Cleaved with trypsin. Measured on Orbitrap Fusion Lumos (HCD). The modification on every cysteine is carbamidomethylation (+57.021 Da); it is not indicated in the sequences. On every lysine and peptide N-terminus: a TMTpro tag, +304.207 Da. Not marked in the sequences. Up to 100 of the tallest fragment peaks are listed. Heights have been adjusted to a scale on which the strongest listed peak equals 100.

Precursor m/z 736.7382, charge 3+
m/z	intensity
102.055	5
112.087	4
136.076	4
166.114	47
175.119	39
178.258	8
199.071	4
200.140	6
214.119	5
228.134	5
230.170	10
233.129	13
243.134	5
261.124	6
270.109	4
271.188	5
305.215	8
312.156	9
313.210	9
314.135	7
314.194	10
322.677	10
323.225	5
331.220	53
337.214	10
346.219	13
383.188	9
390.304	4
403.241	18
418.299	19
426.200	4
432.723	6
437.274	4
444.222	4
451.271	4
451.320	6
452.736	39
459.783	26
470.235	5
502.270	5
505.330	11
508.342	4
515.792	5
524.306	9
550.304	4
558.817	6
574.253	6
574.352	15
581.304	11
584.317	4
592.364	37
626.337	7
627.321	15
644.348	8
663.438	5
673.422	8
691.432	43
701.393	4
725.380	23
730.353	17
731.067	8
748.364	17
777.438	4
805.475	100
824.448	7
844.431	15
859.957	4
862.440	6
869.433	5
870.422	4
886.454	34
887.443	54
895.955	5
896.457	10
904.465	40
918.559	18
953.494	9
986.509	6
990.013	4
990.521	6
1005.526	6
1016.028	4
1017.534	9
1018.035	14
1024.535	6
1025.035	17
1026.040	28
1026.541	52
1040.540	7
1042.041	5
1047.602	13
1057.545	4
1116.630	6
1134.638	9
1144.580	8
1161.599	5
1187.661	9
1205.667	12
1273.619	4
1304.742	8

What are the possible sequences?
1. LSSVNLESAVPYPTDRR, high, 99%

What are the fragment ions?
175.119 y1, 331.220 y2, 166.114 y2++, 644.348 y5, 322.677 y5++, 904.465 y7, 452.736 y7++, 502.270 y8++, 1161.599 y10, 581.304 y10++, 895.955 y16++, 418.299 b1, 505.330 b2, 592.364 b3, 691.432 b4, 805.475 b5, 918.559 b6, 1047.602 b7, 1134.638 b8, 1205.667 b9, 1304.742 b10, 313.210 y2-H2O, 314.194 y2-NH3, 626.337 y5-H2O, 627.321 y5-NH3, 886.454 y7-H2O, 887.443 y7-NH3, 444.222 y7-NH3++, 986.509 y8-NH3, 1057.545 y9-NH3, 1144.580 y10-NH3, 1273.619 y11-NH3, 574.352 b3-H2O, 673.422 b4-H2O, 1116.630 b8-H2O, 1187.661 b9-H2O, 390.304 a1, 663.438 a4, 731.067 precursor-NH3+++, 200.140 int. NL-CO, 214.119 int. VN, 228.134 int. NL, 233.129 int. PY-CO, 243.134 int. LE, 261.124 int. PY, 314.135 int. PTD, 470.235 int. PTDR, 574.253 int. PYPTD, 730.353 int. PYPTDR, 102.055 immonium E, 112.087 immonium R-NH3, 136.076 immonium Y, 305.215 whole tag, 896.457 y16++ isotope

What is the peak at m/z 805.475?
The signal at m/z 805.475 corresponds to b5, namely the first 5 residues (LSSVN), charge 1+.